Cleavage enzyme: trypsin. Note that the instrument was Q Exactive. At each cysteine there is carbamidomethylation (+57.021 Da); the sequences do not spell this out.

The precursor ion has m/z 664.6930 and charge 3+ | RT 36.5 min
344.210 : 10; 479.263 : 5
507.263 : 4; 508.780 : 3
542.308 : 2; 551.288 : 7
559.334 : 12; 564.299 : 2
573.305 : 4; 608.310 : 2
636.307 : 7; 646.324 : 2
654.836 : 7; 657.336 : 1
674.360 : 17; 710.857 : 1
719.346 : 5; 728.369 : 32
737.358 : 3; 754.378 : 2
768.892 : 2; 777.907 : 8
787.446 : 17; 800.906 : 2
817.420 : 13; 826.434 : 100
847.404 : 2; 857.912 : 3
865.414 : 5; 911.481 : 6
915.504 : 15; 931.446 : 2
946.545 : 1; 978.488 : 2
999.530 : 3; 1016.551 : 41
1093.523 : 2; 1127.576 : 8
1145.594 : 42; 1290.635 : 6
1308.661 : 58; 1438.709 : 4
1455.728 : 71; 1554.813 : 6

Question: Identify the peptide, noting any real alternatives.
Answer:
  GIGIPVFYETQIDNAAKR (prob. 99%)

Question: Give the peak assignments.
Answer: y5 559.33, y6 674.36, y7 787.45, y8 915.50, y9 1016.55, y9++ 508.78, y10 1145.59, y10++ 573.31, y11 1308.66, y11++ 654.84, y12 1455.73, y12++ 728.37, y13 1554.81, y13++ 777.91, y14++ 826.43, y16++ 911.48, y5-NH3 542.31, y6-NH3 657.34, y9-NH3 999.53, y10-H2O 1127.58, y10-H2O++ 564.30, y11-NH3++ 646.32, y12-NH3 1438.71, y13-H2O++ 768.89, y14-H2O++ 817.42, PVFY internal 507.26, PVFYE internal 636.31, PVFYET internal 737.36

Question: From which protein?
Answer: Protein disulfide-isomerase LQY1, chloroplastic (LQY1, Q8GSJ6), residues 64 to 81 (not unique: other genes encoding it, 1).

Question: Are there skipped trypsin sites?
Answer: 1 missed: after K17.

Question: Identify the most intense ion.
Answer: mz=826.434; ion=y14++; description=the last 14 residues (PVFYETQIDNAAKR), charge 2+